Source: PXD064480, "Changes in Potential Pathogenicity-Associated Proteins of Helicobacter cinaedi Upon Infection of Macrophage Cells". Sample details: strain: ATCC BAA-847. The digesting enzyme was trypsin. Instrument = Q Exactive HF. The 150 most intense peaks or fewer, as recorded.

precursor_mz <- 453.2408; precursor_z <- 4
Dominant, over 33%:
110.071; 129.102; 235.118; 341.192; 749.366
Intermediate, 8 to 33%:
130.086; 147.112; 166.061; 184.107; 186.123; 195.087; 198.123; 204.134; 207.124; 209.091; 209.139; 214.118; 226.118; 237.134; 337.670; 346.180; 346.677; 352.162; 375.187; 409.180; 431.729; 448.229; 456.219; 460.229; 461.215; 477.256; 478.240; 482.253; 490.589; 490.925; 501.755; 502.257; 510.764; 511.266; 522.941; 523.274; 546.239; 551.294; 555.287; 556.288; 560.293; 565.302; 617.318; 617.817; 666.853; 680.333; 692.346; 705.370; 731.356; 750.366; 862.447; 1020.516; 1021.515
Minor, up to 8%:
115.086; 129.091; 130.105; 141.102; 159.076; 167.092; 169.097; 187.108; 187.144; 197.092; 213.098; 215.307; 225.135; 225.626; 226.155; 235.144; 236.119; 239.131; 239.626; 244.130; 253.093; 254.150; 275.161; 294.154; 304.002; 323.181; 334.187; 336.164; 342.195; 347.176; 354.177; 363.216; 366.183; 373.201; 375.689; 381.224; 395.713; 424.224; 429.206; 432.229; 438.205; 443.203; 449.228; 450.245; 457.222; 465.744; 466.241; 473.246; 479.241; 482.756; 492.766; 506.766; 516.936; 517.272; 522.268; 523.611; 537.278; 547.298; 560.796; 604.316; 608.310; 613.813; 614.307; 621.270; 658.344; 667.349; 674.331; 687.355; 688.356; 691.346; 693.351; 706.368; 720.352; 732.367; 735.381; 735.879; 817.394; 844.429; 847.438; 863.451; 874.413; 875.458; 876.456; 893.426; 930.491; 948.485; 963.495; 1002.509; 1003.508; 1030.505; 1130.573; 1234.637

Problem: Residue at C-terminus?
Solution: Lysine [K].

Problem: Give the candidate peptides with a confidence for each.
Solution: N[Deamidated]KPHVNVGTIGHVDHGK
Estimated probability: 85%
Alternatives: NKPHVN[Deamidated]VGTIGHVDHGK (5%)

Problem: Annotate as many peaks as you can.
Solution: 110.071 [imm. H] | 129.102 [y1-H2O] | 130.086 [y1-NH3] | 130.105 [y1-H2O+i] | 147.112 [y1] | 159.076 [internal GT] | 167.092 [internal GH-CO] | 186.123 [y2-H2O] | 187.108 [y2-NH3] | 195.087 [internal GH] | 204.134 [y2] | 207.124 [internal PH-CO] | 209.139 [internal HV-CO] | 214.118 [internal VN] | 226.118 [b2-H2O] | 226.155 [internal KP] | 235.118 [internal PH] | 236.119 [internal PH+i] | 237.134 [internal HV] | 239.626 [b4^2] | 244.130 [b2] | 253.093 [internal DH] | 294.154 [internal GHV] | 323.181 [y3-H2O] | 334.187 [internal PHV] | 337.670 [b6-NH3^2] | 341.192 [y3] | 342.195 [y3+i] | 346.180 [b6^2] | 346.677 [y6^2] | 347.176 [y6^2+i] | 352.162 [internal HVD] | 363.216 [internal KPH] | 366.183 [y7-H2O^2] | 375.187 [y7^2] | 375.689 [y7^2+i] | 395.713 [b7^2] | 409.180 [internal GHVD] | 424.224 [b8^2] | 431.729 [y8^2] | 432.229 [y8^2+i] | 438.205 [y4-H2O] | 448.229 [internal PHVN] | 450.245 [a4] | 456.219 [y4] | 457.222 [y4+i] | 460.229 [b4-H2O] | 461.215 [b4-NH3] | 465.744 [b9-H2O^2] | 473.246 [y9-H2O^2] | 478.240 [b4] | 479.241 [b4+i] | 482.253 [y9^2] | 482.756 [y9^2+i] | 490.589 [b14^3] | 490.925 [b14^3+i] | 501.755 [y10-H2O^2] | 502.257 [y10-H2O^2+i] | 510.764 [y10^2] | 511.266 [y10^2+i] | 522.941 [y15^3] | 523.274 [y15^3+i] | 523.611 [y15^3+2i] | 537.278 [y5-H2O] | 547.298 [internal PHVNV] | 555.287 [y5] | 556.288 [y5+i] | 560.293 [y11^2] | 560.796 [y11^2+i] | 604.316 [internal PHVNVG] | 608.310 [y12-H2O^2] | 617.318 [y12^2] | 617.817 [y12^2+i] | 658.344 [y13-NH3^2] | 666.853 [y13^2] | 667.349 [y13^2+i] | 674.331 [b6-NH3] | 691.346 [b6] | 692.346 [y6] | 693.351 [y6+i] | 731.356 [y7-H2O] | 735.381 [b14^2] | 735.879 [b14^2+i] | 749.366 [y7] | 750.366 [y7+i] | 847.438 [b8] | 862.447 [y8] | 863.451 [y8+i] | 948.485 [b9] | 963.495 [y9] | 1002.509 [y10-H2O] | 1003.508 [y10-H2O+i] | 1020.516 [y10] | 1021.515 [y10+i]